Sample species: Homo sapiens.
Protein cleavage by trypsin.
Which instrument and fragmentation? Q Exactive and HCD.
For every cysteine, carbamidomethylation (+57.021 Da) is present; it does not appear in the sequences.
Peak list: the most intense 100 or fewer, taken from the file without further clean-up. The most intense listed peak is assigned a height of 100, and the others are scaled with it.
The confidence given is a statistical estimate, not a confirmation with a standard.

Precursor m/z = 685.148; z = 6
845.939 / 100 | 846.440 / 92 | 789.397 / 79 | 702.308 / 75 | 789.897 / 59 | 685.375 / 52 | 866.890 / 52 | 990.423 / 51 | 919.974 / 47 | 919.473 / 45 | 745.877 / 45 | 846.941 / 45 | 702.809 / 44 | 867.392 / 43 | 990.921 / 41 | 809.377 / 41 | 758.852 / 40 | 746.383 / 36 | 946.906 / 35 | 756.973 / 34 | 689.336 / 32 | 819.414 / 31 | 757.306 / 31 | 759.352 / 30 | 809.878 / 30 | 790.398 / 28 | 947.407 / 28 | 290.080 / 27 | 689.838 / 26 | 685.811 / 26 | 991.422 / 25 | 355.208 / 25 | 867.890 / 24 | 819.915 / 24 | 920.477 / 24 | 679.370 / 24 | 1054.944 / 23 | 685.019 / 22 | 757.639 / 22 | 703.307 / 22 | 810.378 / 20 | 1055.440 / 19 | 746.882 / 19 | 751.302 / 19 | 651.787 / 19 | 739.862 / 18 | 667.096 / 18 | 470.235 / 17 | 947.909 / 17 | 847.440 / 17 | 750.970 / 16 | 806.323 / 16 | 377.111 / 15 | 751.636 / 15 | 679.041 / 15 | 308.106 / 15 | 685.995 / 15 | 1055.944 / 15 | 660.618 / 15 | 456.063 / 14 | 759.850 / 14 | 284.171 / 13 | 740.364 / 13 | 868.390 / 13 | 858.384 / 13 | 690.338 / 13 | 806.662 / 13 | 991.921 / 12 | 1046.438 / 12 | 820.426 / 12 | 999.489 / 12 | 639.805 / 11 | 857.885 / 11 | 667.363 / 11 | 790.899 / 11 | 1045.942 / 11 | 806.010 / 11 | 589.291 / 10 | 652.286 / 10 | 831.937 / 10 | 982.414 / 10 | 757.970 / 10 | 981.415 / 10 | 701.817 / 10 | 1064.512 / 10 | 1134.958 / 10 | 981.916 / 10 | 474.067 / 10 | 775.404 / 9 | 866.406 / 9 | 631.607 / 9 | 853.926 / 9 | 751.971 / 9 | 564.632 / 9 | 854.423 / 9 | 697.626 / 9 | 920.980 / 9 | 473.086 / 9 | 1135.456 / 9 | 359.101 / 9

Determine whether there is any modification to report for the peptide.
Yes, modified as follows: deamidation on N30.

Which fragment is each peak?
y2 +HK 284.17 | y3 +A 355.21 | y4 +N[Deamidated] 470.24 | y10 2+ 651.79 | y11 2+ +T 702.31 | y12 2+ +L 758.85 | y13 2+ +T 809.38 | y14 2+ +D 866.89 | y15 2+ +C 946.91 | y15 3+ 631.61 | y16 2+ +S 990.42 | y16 3+ 660.62 | y17 2+ +E 1054.94 | y18 2+ +C 1134.96 | y18 3+ 756.97 | b12 2+ 739.86 | b13 2+ +V 789.40 | b14 2+ +L 845.94 | b15 2+ +F 919.47 | b16 2+ +C 999.49 | y14-H2O 2+ 857.89 | y14-NH3 2+ 858.38 | y16-H2O 2+ 981.42 | y17-H2O 2+ 1045.94 | int CE 290.08 | int FC 308.11 | int CES-H2O 359.10 | int CES 377.11 | y10 2+ 13C 652.29 | y11 2+ 13C 702.81 | y11 2+ 13C2 703.31 | b12 2+ 13C 740.36 | y18 3+ 13C 757.31 | y18 3+ 13C2 757.64 | y18 3+ 13C3 757.97 | y12 2+ 13C 759.35 | y12 2+ 13C2 759.85 | b13 2+ 13C 789.90 | b13 2+ 13C2 790.40 | b13 2+ 13C3 790.90 | y13 2+ 13C 809.88 | y13 2+ 13C2 810.38 | b14 2+ 13C 846.44 | b14 2+ 13C2 846.94 | b14 2+ 13C3 847.44 | y14 2+ 13C 867.39 | y14 2+ 13C2 867.89 | y14 2+ 13C3 868.39 | b15 2+ 13C 919.97 | b15 2+ 13C2 920.48 | b15 2+ 13C3 920.98 | y15 2+ 13C 947.41 | y15 2+ 13C2 947.91 | y16-H2O 2+ 13C 981.92 | y16-H2O 2+ 13C2 982.41 | y16 2+ 13C 990.92 | y16 2+ 13C2 991.42 | y16 2+ 13C3 991.92 | y17-H2O 2+ 13C 1046.44 | y17 2+ 13C 1055.44 | y17 2+ 13C2 1055.94 | y18 2+ 13C 1135.46

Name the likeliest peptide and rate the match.
TVYCNVHKHEPLVLFCESCDTLTCRDCQLN[Deamidated]AHK [high]